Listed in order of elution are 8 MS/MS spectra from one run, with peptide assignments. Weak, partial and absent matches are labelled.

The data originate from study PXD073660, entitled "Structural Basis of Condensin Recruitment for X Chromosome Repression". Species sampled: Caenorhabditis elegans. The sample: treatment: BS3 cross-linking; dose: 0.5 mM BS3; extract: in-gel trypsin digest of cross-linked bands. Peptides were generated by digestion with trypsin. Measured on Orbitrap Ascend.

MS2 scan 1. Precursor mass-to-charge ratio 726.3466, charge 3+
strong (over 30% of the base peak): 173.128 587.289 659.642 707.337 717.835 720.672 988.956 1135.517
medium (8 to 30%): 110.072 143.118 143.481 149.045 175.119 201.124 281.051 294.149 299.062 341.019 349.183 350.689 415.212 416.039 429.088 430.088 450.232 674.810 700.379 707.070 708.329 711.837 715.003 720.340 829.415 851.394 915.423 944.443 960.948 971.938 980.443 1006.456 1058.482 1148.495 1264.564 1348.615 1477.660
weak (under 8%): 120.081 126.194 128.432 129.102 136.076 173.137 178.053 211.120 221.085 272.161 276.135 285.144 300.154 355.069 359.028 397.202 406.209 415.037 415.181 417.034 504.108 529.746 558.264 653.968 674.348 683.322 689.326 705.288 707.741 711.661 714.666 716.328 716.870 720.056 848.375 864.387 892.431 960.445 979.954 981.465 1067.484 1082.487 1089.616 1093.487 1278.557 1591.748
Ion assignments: 110.072 is H immonium, 120.081 is F immonium, 173.128 is a2, 175.119 is y1, 201.124 is b2, 276.135 is internal FQ, 285.144 is y5-H2O++, 294.149 is y5++, 349.183 is y3, 350.689 is y6++, 406.209 is y7-H2O++, 415.212 is y7++, 450.232 is y4, 529.746 is y9++, 587.289 is y5, 659.642 is y16+++, 674.810 is b11++, 700.379 is y6, 720.340 is p-H2O+++, 720.672 is p-NH3+++, 829.415 is y7, 851.394 is y14++, 915.423 is y15++, 944.443 is y8, 979.954 is y16-H2O++, 980.443 is y16-NH3++, 988.956 is y16++, 1006.456 is b8, 1058.482 is y9, 1348.615 is b11, 1477.660 is b12
Match: TVFQSRD(cam)DINDEIHTSSR 0.35; else TVFQSRDD(cam)INDEIHTSSR 0.35; else none of these 0.30
Same sequence; the site is what is uncertain.

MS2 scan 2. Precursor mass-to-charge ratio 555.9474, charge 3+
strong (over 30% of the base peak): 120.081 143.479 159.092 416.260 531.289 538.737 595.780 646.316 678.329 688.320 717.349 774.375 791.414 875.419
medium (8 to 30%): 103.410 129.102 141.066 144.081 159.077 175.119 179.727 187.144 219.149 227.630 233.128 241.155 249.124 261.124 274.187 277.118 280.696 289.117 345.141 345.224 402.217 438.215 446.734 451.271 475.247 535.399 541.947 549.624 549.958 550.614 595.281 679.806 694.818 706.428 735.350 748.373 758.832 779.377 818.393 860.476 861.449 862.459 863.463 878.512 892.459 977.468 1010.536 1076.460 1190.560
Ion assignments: -
Match: unidentified

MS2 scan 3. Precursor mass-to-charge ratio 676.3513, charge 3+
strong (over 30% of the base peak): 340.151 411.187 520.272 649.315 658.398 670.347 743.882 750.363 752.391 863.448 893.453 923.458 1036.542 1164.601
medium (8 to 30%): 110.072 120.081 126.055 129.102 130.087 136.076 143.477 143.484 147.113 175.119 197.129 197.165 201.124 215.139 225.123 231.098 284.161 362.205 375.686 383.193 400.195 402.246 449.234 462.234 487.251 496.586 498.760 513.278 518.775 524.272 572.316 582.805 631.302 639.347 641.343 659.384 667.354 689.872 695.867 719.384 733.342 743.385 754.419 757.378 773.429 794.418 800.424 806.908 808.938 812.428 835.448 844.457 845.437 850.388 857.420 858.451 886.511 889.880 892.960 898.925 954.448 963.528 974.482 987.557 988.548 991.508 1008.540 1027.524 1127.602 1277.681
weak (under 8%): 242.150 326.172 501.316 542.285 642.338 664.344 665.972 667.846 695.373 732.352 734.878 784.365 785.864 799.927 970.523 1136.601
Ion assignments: 129.102 is y1-H2O, 130.087 is y1-NH3, 147.113 is y1, 215.139 is a2, 225.123 is y4++, 231.098 is internal TE, 242.150 is internal LQ, 340.151 is b3-H2O, 362.205 is y3, 375.686 is y7++, 411.187 is b4-H2O, 449.234 is y4, 462.234 is b8++, 487.251 is y9-H2O++, 518.775 is b9++, 520.272 is y5, 524.272 is b5-H2O, 542.285 is b5, 582.805 is b10++, 631.302 is y6-H2O, 639.347 is b11++, 649.315 is y6, 670.347 is p-H2O+++, 689.872 is b12++, 732.352 is y7-H2O, 733.342 is y7-NH3, 734.878 is y13-NH3++, 743.385 is y13++, 750.363 is y7, 794.418 is b7-H2O, 799.927 is y14++, 812.428 is b7, 835.448 is y15++, 845.437 is y8-H2O, 863.448 is y8, 892.960 is y16++, 923.458 is b8, 974.482 is y9-NH3, 991.508 is y9, 1036.542 is b9, 1136.601 is a10, 1164.601 is b10, 1277.681 is b11
Match: ELDALNRE(-h2o)LQLTEASSQK 0.80; else none of these 0.20

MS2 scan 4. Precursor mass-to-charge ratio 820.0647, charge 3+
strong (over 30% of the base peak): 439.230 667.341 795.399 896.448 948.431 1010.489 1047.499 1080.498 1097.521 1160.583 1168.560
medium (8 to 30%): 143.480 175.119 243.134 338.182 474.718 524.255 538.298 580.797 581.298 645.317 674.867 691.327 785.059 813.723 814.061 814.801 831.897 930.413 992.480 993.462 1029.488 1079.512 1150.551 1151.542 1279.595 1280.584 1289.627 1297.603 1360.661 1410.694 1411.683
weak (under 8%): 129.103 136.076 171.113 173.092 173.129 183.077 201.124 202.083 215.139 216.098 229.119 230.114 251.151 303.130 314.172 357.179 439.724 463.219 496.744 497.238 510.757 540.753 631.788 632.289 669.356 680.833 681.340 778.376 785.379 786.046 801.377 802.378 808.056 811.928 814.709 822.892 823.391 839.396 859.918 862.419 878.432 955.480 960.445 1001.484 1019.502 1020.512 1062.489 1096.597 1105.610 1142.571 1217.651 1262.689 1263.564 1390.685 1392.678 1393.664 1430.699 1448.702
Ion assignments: 136.076 is Y immonium, 173.129 is internal VT-CO, 175.119 is y1, 201.124 is internal VT, 202.083 is internal SN, 215.139 is internal EL-CO, 216.098 is internal NT, 229.119 is internal LD, 230.114 is internal TQ, 243.134 is internal EL, 303.130 is internal SNT, 314.172 is internal IEA, 338.182 is y2, 357.179 is internal LDQ, 439.230 is y3, 439.724 is y7-H2O++, 496.744 is y8-H2O++, 497.238 is y8-NH3++, 538.298 is y4, 540.753 is y9-NH3++, 581.298 is b9++, 667.341 is y5, 681.340 is b11++, 778.376 is y6-NH3, 795.399 is y6, 802.378 is b6-H2O, 814.061 is p-H2O+++, 823.391 is b14-H2O++, 878.432 is y7-H2O, 896.448 is y7, 992.480 is y8-H2O, 993.462 is y8-NH3, 1010.489 is y8, 1079.512 is y9-H2O, 1080.498 is y9-NH3, 1097.521 is y9, 1150.551 is y10-H2O, 1151.542 is y10-NH3, 1168.560 is y10, 1279.595 is y11-H2O, 1280.584 is y11-NH3, 1297.603 is y11, 1392.678 is y12-H2O, 1393.664 is y12-NH3, 1410.694 is y12, 1448.702 is b12
Match: K(carb)YELDQEVIEASNTQEVTYR 0.40; else (carb)-KYELDQEVIEASNTQEVTYR 0.30; else none of these 0.30
Same sequence; the site is what is uncertain.

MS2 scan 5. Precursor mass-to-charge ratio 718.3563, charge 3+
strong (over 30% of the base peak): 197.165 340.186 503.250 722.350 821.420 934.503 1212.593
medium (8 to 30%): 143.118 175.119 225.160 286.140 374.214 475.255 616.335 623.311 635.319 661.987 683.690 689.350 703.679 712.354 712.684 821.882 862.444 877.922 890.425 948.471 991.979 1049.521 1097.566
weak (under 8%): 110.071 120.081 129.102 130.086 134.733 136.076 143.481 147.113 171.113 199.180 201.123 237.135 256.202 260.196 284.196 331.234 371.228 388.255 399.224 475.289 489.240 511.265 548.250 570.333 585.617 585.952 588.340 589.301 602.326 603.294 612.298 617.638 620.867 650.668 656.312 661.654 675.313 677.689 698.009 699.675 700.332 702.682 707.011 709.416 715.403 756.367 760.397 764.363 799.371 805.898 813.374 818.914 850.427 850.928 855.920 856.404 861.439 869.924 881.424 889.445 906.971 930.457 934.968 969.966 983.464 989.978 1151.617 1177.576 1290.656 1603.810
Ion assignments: -
Match: unknown

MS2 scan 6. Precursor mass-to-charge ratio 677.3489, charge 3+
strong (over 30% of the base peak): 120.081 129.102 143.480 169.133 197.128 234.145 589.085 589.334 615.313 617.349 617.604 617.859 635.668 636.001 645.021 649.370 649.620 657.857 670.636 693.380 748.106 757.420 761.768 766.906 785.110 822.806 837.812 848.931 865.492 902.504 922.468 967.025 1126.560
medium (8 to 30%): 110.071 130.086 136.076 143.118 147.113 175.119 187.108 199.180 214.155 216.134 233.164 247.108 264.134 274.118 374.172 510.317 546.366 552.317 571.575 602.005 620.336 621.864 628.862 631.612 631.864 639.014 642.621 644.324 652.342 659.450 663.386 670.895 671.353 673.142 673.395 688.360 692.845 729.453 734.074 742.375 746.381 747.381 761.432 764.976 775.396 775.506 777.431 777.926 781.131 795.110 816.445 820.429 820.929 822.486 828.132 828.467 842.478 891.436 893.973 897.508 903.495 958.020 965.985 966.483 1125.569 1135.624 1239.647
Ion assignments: 110.071 is H immonium, 120.081 is F immonium, 175.119 is y1, 187.108 is b2, 615.313 is y17+++, 644.324 is y18+++, 692.845 is y12++, 742.375 is y13++, 746.381 is y7, 820.429 is y15++, 820.929 is y15++ isotope, 848.931 is y16++, 922.468 is y17++, 965.985 is y18++, 966.483 is y18++ isotope
Match: VSFGGVVK(cm)DSLHELSGGQR 0.35; else none of these 0.65

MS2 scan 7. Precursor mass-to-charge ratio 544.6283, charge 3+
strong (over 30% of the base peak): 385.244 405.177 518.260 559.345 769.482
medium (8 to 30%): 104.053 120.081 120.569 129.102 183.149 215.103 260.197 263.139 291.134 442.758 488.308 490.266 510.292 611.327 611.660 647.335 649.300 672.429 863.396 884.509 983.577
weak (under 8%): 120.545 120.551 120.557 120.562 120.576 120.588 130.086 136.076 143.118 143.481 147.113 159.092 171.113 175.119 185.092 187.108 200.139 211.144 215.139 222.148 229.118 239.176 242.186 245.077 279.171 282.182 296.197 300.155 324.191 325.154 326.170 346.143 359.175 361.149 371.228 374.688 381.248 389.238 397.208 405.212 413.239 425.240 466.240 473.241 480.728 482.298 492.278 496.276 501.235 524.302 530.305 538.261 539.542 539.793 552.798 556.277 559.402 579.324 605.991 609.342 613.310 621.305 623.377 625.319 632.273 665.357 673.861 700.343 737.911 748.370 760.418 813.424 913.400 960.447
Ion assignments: 104.053 is M immonium, 129.102 is y1-H2O, 130.086 is y1-NH3, 136.076 is Y immonium, 143.118 is internal AV-CO, 147.113 is y1, 171.113 is internal AV, 183.149 is internal PI-CO, 187.108 is internal VD-CO, 211.144 is internal PI, 215.103 is internal VD, 229.118 is internal VE, 242.186 is y2-H2O, 260.197 is y2, 263.139 is a2, 282.182 is internal PIA, 291.134 is b2, 300.155 is internal AVE, 326.170 is internal DPI, 346.143 is internal MVD, 359.175 is internal NIM, 371.228 is y3-H2O, 381.248 is internal PIAV, 385.244 is y7++, 389.238 is y3, 397.208 is internal DPIA, 405.177 is b3, 413.239 is internal IAVE, 425.240 is internal VDPI, 442.758 is y8++, 488.308 is y4, 490.266 is a4, 501.235 is b4-NH3, 510.292 is internal PIAVE, 518.260 is b4, 559.345 is y5, 621.305 is a5, 623.377 is internal PIAVEI, 632.273 is b5-NH3, 649.300 is b5, 672.429 is y6, 748.370 is b6, 769.482 is y7, 863.396 is b7, 884.509 is y8, 960.447 is b8, 983.577 is y9
Match: (+26)-TYNIMVDPIAVEIK 0.85; else none of these 0.15
PTMs: an acetaldehyde adduct on the N-terminus
Precursor mass error: -0.6 ppm
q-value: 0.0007

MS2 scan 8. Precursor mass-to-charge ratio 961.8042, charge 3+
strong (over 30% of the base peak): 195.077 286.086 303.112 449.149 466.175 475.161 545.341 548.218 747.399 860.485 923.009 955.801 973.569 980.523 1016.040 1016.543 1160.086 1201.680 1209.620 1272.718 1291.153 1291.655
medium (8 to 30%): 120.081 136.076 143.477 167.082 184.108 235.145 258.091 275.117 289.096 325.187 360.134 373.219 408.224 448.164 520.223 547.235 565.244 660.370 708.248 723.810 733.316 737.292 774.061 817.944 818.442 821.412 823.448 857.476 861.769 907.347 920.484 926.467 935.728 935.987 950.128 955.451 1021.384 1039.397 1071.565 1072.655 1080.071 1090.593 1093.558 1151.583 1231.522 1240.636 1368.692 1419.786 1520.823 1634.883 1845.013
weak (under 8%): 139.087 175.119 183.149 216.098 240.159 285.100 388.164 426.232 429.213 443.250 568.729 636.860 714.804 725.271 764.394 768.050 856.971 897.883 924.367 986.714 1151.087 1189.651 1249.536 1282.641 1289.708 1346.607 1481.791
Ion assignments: -
Match: unidentified